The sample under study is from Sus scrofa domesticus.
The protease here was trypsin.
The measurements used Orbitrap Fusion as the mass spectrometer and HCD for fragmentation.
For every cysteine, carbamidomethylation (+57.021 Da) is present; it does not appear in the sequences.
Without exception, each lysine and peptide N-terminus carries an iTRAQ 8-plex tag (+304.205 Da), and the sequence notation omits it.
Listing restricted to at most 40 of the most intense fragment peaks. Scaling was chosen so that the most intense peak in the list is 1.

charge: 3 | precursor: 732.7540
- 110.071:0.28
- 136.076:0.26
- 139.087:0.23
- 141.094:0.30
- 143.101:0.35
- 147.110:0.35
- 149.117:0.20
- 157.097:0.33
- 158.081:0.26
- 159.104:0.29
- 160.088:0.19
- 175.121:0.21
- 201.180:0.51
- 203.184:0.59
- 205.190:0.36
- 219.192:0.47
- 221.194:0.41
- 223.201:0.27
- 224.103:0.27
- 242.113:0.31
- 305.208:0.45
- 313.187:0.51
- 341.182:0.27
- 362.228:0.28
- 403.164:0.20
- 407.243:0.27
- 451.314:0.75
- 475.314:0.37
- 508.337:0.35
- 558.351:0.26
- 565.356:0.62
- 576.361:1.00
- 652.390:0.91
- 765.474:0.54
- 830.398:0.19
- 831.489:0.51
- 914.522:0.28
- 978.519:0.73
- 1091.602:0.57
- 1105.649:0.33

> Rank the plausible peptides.
GLTPTGM[+15.9949]LPSGVLSGGK - 99%

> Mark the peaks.
int GV = 157.097; int PSG-18 = 224.103; int PSG = 242.113; int PSGV = 341.182; b1 = 362.228; int PTGM[+15.9949] = 403.164; y1 = 451.314; b2 = 475.314; y2 = 508.337; b3-18 = 558.351; y3 = 565.356; b3 = 576.361; y4 = 652.390; y5 = 765.474; b6 = 831.489; b7-64 = 914.522; b7 = 978.519; b8 = 1091.602; y9 = 1105.649